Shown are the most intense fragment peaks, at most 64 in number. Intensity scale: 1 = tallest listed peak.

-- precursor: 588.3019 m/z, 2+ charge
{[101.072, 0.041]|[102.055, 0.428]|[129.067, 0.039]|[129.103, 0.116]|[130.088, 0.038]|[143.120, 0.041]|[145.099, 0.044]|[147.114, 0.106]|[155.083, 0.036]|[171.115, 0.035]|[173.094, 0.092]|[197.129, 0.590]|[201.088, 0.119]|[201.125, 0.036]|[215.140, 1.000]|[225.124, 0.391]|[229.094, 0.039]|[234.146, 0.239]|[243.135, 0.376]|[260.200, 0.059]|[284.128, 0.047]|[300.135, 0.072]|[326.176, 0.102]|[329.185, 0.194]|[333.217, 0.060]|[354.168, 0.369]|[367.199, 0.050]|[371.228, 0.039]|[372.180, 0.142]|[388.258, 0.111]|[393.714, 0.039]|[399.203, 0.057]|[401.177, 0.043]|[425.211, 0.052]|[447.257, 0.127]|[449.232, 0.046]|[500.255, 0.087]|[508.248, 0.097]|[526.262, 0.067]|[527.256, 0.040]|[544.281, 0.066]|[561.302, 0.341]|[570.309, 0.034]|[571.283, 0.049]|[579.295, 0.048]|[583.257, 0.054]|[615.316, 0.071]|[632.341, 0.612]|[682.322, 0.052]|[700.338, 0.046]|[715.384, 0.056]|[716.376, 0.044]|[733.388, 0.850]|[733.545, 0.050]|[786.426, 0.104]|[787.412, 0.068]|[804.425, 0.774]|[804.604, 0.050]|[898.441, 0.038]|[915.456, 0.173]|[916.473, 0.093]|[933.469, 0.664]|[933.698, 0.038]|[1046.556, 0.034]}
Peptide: ELEATANNVSK (high, 99%)
Mods: none; Molecular formula: C48H82N14O20; Calculated mass: 1174.5830 Da; Precursor error: +5.3 ppm; Explained intensity: 76%; Bond coverage: 10 of 10; Source protein: 6-hydroxymethylpterin diphosphokinase MptE-like domain-containing protein (C3Y92_20470, A0A4P6HVU0); Location: 442-452; Measured neutral mass: 1174.589 Da; Stretches of unproven order: none
Marked peaks:
m/z 147.114: y1
m/z 234.146: y2
m/z 333.217: y3
m/z 447.257: y4
m/z 561.302: y5
m/z 632.341: y6
m/z 733.388: y7
m/z 367.199: y7 2+
m/z 804.425: y8
m/z 933.469: y9
m/z 1046.556: y10
m/z 243.135: b2
m/z 372.180: b3
m/z 129.103: y1-H2O
m/z 130.088: y1-NH3
m/z 544.281: y5-NH3
m/z 615.316: y6-NH3
m/z 715.384: y7-H2O
m/z 393.714: y8-H2O 2+
m/z 915.456: y9-H2O
m/z 225.124: b2-H2O
m/z 354.168: b3-H2O
m/z 425.211: b4-H2O
m/z 102.055: a1
m/z 215.140: a2
m/z 579.295: p-H2O 2+
m/z 145.099: internal-AT-CO
m/z 155.083: internal-AT-H2O
m/z 173.094: internal-AT
m/z 201.088: internal-EA
m/z 229.094: internal-NN
m/z 300.135: internal-ANN
m/z 399.203: internal-ANNV

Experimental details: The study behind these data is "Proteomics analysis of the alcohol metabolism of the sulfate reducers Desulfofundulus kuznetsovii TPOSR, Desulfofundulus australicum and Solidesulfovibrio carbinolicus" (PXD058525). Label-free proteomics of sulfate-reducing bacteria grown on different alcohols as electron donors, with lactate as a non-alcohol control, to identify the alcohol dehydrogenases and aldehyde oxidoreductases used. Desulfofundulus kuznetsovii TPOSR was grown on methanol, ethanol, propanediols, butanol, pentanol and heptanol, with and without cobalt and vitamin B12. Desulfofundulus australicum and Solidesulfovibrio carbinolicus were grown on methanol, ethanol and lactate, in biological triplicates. The digestion used trypsin. Acquisition details: instrument Orbitrap Exploris 480, fragmentation HCD.